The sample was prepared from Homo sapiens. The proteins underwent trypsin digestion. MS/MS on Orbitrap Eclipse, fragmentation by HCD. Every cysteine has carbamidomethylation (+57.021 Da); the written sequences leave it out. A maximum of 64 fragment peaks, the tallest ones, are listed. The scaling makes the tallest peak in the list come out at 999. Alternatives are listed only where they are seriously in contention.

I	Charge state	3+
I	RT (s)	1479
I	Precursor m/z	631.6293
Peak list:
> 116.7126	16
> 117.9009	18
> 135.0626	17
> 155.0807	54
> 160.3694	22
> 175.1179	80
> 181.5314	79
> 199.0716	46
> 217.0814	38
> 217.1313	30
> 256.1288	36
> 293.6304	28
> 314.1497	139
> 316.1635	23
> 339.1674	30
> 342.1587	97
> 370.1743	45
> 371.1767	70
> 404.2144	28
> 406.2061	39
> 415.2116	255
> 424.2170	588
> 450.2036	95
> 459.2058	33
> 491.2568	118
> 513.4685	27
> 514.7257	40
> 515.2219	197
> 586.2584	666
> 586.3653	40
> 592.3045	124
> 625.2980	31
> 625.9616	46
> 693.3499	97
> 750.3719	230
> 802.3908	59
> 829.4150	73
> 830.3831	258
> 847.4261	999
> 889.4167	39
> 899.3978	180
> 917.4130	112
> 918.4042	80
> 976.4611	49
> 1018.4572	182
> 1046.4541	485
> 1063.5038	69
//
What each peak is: 175.1179 (y1 +R) | 491.2568 (y4 +STQ) | 592.3045 (y5 +T) | 693.3499 (y6 +T) | 750.3719 (y7 +G) | 847.4261 (y8 +P) | 424.2170 (y8^2+) | 976.4611 (y9 +E) | 1063.5038 (y10 +S) | 515.2219 (b5) | 586.2584 (b6 +A) | 293.6304 (b6^2+) | 342.1587 (b7^2+ +P) | 830.3831 (b8 +F) | 917.4130 (b9 +S) | 459.2058 (b9^2+) | 1046.4541 (b10 +E) | 829.4150 (y8-H2O) | 415.2116 (y8-H2O^2+) | 899.3978 (b9-H2O) | 450.2036 (b9-H2O^2+) | 514.7257 (b10-H2O^2+) | 889.4167 (a9) | 1018.4572 (a10) | 625.9616 (p-NH3^3+) | 155.0807 (PG internal) | 199.0716 (SE-H2O internal) | 217.0814 (SE internal) | 256.1288 (PGT internal) | 316.1635 (APF internal)
ID: RGEGDAPFSEPGTTSTQR, probability 0.99
PTMs: none | Chemical formula: C77H121N25O31 | Calculated mass: 1891.8660 Da | Error: +0.0 ppm | Share of listed intensity explained: 87% | Backbone bonds with an ion: 11 of 17 | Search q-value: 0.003 | From protein: Serine/arginine repetitive matrix protein 2 (SRRM2, Q9UQ35) | Precursor neutral mass: 1891.866 Da | Stretches of unproven order: R1-D5, S15-Q17